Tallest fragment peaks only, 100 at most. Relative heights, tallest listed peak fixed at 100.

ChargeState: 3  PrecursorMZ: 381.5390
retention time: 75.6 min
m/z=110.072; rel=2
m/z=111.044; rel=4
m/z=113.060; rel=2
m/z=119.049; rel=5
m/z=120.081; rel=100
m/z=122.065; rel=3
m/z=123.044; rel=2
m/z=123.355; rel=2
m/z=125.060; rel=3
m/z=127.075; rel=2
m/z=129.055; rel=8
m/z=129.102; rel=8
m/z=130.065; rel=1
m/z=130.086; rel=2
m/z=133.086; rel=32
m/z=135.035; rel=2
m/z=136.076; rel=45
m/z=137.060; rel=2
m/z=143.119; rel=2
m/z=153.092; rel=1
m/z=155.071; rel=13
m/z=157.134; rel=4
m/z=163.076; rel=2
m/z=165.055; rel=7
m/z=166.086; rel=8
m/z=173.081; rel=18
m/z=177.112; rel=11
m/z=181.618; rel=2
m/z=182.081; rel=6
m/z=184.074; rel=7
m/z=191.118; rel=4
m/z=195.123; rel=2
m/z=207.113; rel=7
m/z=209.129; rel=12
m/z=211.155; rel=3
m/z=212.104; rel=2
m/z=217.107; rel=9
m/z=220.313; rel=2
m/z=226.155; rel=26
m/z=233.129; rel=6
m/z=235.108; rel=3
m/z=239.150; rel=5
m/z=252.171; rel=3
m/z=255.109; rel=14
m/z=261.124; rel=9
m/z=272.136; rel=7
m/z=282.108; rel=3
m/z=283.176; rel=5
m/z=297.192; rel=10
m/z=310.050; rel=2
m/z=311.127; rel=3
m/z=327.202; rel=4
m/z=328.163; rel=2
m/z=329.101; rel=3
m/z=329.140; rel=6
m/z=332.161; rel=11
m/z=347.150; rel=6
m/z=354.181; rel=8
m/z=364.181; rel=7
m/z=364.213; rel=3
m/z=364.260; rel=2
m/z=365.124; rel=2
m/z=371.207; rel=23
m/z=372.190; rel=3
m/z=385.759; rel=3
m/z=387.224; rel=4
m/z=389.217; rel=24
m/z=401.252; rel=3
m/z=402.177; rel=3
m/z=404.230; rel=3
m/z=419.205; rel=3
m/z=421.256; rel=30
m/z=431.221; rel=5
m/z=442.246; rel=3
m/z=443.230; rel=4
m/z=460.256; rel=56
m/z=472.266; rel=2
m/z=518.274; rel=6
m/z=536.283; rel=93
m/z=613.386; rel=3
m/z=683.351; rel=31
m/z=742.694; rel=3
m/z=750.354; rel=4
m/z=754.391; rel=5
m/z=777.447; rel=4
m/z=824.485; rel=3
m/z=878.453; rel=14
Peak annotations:
y1 166.086
y3 421.256
y4 536.283
y5 683.351
y6 754.391
b2 226.155
b3 389.217
b4 460.256
b7 878.453
y3-NH3 404.230
y4-H2O 518.274
b2-NH3 209.129
b3-H2O 371.207
b3-NH3 372.190
b4-H2O 442.246
b4-NH3 443.230
b7-NH3(2+) 431.221
int(YA-CO) 207.113
int(PY-CO) 233.129
int(YA) 235.108
int(PY) 261.124
int(DR) 272.136
int(PYA) 332.161
int(FDR) 419.205
int(PYAFDR) 750.354
Imm-F 120.081
Imm-Y 136.076
Match: KPYAFDRVF (prob. 99%)
Calculated monoisotopic mass: 1141.5920 Da; Mass error: +2.7 ppm; Explained intensity: 65%; Backbone bonds with an ion: 7 of 8; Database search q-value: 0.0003; Taxon: Homo sapiens; Order not fixed by the main ion series: K1-P2

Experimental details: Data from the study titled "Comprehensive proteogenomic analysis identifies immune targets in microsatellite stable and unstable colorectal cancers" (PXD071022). Species sampled: Homo sapiens. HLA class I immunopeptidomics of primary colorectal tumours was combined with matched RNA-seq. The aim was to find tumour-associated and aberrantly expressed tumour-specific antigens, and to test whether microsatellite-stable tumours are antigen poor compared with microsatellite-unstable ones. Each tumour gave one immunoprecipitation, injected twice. Experimental condition: material: primary tumor tissue (colon); clinical group: colorectal adenocarcinoma; extract: HLA class I peptides (W6/32 immunoprecipitation). Enzyme: none (no digestion step). The data come from Orbitrap Ascend.